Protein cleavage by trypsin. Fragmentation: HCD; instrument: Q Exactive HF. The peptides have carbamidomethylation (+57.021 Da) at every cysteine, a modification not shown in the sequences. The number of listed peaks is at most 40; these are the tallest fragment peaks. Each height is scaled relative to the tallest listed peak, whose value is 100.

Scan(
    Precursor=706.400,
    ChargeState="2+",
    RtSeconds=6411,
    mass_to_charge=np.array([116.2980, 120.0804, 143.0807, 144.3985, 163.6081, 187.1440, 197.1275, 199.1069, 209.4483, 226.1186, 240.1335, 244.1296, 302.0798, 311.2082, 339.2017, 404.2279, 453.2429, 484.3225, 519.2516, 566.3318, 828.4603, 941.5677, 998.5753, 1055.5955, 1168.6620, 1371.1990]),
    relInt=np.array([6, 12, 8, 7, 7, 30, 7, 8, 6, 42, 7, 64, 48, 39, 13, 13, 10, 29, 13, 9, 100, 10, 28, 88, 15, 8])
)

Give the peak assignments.
404.2279,y3
519.2516,y4
828.4603,y7
998.5753,y9
1055.5955,y10
1168.6620,y11
143.0807,b2
244.1296,b3
226.1186,b3-H2O
339.2017,b4-H2O
453.2429,b6-H2O
566.3318,b7-H2O
197.1275,PV internal

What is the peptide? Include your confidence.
{"AATIGGLPVLDWAK": "very high, 99%"}

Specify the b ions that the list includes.
b2 and b3.

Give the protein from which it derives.
L-lactate dehydrogenase (ldh, A0A3Q8CCF5, Liquorilactobacillus hordei), residues 190 to 203.